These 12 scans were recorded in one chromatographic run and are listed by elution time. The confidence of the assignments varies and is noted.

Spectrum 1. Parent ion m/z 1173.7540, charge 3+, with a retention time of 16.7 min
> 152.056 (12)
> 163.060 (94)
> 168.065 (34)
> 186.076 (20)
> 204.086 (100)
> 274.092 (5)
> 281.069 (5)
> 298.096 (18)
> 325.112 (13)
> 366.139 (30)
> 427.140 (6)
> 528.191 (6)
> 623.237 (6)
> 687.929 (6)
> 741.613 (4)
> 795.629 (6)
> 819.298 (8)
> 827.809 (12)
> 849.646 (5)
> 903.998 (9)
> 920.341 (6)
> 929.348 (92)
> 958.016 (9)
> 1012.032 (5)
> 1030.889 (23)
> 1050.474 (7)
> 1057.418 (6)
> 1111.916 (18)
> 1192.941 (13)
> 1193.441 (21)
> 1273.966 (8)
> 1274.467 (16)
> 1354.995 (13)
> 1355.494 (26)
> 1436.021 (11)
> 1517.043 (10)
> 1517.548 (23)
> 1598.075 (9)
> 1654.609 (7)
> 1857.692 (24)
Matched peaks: 623.237 y_5; 1057.418 y_9; 298.096 b_2; 427.140 b_3; 168.065 oxonium HexNAc-2H2O; 186.076 oxonium HexNAc-H2O; 204.086 oxonium HexNAc; 366.139 oxonium HexHexNAc; 528.191 oxonium Hex2HexNAc; 741.613 Y3³⁺; 795.629 Y4³⁺; 827.809 Y0²⁺; 849.646 Y5³⁺; 929.348 Y1²⁺; 1030.889 Y2²⁺; 1111.916 Y3²⁺; 1192.941 Y4²⁺; 1273.966 Y5²⁺; 1654.609 Y0; 1857.692 Y1; 1193.441 Y4²⁺+i; 1274.467 Y5²⁺+i
Proposed peptide: C[Carbamidomethyl]HEGNGTFEC[Carbamidomethyl]GAC[Carbamidomethyl]R carrying about 1865 Da of N-glycan of unsettled composition 90%

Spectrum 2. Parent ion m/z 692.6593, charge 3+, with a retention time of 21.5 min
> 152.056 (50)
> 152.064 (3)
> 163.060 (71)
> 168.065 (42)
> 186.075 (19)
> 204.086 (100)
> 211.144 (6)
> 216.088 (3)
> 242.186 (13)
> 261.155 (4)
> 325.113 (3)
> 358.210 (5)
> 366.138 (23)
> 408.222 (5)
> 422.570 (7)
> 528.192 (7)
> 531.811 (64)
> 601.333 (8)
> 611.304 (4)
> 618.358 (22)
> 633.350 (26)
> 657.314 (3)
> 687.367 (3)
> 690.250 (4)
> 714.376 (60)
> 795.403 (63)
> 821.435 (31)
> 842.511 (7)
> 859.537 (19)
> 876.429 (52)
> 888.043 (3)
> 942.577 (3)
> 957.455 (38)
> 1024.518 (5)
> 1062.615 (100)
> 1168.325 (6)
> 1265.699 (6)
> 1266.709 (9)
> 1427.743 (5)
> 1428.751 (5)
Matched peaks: 261.155 y_2; 408.222 y_3; 618.358 y_5; 242.186 b_2; 601.333 y_5-NH3; 168.065 oxonium HexNAc-2H2O; 186.075 oxonium HexNAc-H2O; 204.086 oxonium HexNAc; 366.138 oxonium HexHexNAc; 422.570 Y2³⁺; 528.192 oxonium Hex2HexNAc; 531.811 Y1²⁺; 633.350 Y2²⁺; 714.376 Y3²⁺; 795.403 Y4²⁺; 859.537 Y0; 876.429 Y5²⁺; 1062.615 Y1; 1265.699 Y2; 1427.743 Y3; 211.144 PL internal; 358.210 PLF internal; 1266.709 Y2+i; 1428.751 Y3+i
Proposed peptide: LKPLFN[Glycan:HexNAc2Hex5]K 90%

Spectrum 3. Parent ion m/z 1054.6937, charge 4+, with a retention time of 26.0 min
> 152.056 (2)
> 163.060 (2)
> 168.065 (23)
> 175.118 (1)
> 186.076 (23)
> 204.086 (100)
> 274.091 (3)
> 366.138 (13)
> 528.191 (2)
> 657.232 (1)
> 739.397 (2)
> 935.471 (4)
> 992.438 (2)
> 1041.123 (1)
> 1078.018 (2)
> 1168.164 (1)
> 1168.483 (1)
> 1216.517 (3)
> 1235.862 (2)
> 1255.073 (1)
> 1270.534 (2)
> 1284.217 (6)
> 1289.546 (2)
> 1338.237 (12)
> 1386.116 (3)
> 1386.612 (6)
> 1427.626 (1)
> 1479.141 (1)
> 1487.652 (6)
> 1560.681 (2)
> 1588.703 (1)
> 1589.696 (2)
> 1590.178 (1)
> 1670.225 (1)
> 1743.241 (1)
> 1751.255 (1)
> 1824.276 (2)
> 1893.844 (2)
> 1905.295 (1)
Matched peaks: none made
Proposed peptide: no reliable match

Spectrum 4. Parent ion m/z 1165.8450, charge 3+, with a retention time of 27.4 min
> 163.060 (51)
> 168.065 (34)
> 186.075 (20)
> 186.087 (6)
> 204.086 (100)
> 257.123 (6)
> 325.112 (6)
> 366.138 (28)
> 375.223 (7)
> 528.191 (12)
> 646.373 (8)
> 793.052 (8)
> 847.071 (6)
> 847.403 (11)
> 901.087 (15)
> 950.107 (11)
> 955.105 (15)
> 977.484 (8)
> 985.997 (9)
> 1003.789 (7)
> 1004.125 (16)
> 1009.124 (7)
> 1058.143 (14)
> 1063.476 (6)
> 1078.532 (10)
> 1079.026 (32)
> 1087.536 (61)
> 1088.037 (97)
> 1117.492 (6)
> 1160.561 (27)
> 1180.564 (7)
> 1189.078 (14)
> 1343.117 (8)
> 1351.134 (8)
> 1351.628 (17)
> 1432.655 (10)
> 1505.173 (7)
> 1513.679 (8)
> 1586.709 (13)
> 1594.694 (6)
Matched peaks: none made
Proposed peptide: none found

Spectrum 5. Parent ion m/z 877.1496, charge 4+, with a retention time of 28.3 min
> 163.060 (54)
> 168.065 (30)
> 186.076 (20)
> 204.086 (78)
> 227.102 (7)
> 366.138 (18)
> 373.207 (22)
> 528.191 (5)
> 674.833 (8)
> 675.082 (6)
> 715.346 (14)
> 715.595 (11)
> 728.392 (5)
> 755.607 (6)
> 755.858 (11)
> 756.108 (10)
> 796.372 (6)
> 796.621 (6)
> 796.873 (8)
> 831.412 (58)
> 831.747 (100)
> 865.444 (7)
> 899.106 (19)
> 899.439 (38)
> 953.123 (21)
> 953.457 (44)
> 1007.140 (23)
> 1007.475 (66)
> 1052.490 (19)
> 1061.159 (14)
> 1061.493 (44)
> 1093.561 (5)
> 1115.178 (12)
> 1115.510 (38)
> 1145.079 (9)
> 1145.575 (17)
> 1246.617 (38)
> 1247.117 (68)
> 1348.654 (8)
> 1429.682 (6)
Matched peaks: 373.207 y_3; 728.392 y_6; 865.444 y_7; 1093.561 y_9; 168.065 oxonium HexNAc-2H2O; 186.076 oxonium HexNAc-H2O; 204.086 oxonium HexNAc; 366.138 oxonium HexHexNAc; 528.191 oxonium Hex2HexNAc; 755.607 Y4⁴⁺; 831.412 Y1³⁺; 899.106 Y2³⁺; 953.123 Y3³⁺; 1007.140 Y4³⁺; 1061.159 Y5³⁺; 1145.079 Y0²⁺; 1246.617 Y1²⁺; 227.102 PE internal; 755.858 Y4⁴⁺+i; 756.108 Y4⁴⁺+2i; 831.747 Y1³⁺+i; 899.439 Y2³⁺+i; 953.457 Y3³⁺+i; 1007.475 Y4³⁺+i; 1061.493 Y5³⁺+i; 1145.575 Y0²⁺+i; 1247.117 Y1²⁺+i
Proposed peptide: IFDKN[Glycan:HexNAc2Hex5]STFGSVEVHNLQPEK 90%

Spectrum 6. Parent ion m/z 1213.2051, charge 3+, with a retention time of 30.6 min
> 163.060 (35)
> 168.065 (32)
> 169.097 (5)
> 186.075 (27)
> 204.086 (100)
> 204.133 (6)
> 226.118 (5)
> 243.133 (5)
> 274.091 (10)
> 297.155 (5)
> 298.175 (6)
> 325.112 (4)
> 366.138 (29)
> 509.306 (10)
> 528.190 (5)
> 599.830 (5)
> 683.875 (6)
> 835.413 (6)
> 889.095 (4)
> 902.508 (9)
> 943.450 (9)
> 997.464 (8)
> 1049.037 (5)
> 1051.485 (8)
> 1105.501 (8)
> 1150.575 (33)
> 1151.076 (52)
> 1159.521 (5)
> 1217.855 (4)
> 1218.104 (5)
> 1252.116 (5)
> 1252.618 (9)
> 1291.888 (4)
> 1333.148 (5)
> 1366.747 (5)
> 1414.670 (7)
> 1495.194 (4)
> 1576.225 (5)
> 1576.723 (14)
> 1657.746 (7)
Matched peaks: none made
Proposed peptide: no peptide assigned

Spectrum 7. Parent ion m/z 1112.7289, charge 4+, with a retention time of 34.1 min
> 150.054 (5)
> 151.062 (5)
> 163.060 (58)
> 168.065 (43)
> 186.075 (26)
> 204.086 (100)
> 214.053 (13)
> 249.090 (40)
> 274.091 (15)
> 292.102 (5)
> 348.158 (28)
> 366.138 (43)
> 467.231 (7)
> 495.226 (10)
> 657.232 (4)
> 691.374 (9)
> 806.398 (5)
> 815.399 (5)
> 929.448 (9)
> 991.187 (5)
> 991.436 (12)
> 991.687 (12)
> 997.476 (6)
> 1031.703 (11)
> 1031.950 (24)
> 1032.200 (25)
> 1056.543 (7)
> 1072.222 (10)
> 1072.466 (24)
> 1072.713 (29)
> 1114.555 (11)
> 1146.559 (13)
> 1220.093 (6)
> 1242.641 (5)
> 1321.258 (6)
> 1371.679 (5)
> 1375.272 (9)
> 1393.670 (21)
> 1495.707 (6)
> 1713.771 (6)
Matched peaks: none made
Proposed peptide: unknown

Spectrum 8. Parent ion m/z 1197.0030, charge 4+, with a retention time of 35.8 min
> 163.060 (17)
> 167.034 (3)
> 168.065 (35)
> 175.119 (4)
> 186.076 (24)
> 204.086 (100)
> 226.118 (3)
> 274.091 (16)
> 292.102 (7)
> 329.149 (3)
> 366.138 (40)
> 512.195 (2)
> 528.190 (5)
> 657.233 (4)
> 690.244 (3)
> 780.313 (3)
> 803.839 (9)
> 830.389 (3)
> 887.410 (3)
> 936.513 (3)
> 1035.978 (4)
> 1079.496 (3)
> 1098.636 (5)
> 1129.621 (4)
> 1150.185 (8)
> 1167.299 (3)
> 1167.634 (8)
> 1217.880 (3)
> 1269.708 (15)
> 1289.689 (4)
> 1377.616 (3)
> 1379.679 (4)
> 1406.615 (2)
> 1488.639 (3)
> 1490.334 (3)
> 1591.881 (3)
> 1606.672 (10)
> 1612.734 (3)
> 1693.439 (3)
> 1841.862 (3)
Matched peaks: none made
Proposed peptide: unidentified

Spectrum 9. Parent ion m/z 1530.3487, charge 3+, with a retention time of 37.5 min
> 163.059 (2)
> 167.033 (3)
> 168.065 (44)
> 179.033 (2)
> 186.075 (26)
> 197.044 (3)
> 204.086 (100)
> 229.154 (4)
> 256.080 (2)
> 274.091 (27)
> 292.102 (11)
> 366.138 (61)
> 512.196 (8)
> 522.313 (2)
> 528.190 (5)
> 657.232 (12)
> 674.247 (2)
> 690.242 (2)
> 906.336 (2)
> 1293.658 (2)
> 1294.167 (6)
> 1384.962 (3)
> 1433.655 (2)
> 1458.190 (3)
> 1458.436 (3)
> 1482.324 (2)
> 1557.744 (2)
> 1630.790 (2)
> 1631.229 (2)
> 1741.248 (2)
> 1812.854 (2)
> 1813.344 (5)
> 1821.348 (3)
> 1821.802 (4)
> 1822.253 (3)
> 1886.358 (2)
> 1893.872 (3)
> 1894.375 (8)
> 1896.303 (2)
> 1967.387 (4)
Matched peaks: none made
Proposed peptide: no peptide assigned

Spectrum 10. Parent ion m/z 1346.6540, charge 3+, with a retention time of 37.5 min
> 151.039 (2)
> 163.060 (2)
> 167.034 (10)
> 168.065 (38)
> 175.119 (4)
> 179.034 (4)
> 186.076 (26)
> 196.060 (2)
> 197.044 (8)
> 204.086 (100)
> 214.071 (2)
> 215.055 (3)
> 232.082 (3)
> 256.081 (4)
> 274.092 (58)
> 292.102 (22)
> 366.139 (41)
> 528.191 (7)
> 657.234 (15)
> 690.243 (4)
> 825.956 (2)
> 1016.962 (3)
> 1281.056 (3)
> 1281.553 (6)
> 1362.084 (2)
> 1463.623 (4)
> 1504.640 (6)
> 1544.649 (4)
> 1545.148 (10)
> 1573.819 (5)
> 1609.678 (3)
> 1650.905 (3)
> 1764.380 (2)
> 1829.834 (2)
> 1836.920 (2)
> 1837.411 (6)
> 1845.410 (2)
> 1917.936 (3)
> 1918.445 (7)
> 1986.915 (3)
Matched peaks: none made
Proposed peptide: no peptide assigned

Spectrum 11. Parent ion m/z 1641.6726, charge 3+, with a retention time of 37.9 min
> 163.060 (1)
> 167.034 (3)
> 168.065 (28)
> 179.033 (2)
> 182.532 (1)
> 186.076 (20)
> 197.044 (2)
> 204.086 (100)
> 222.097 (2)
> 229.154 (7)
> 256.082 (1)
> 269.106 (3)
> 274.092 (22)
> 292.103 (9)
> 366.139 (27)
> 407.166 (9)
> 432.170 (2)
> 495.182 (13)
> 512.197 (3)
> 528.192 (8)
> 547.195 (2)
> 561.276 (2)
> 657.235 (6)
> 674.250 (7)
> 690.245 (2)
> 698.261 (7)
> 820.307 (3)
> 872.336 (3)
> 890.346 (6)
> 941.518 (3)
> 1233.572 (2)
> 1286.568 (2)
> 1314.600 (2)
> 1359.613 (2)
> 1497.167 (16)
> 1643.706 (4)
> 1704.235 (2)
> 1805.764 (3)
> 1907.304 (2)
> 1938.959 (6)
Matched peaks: none made
Proposed peptide: unassigned

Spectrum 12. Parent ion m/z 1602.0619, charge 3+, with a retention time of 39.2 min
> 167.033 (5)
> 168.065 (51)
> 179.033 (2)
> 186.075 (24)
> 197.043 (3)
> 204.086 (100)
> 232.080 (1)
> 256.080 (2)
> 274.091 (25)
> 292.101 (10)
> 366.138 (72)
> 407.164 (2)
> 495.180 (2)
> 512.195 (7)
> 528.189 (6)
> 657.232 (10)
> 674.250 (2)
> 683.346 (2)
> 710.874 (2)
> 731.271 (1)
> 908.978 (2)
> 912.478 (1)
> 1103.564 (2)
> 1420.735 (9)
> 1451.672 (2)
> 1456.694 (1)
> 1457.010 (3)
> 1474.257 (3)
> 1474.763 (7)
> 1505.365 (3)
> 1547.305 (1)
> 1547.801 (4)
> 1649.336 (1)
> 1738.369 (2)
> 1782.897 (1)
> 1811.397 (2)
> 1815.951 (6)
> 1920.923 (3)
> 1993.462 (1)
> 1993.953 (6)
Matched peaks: none made
Proposed peptide: no reliable match

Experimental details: Enzyme used for proteolysis: trypsin. Fragmentation by HCD.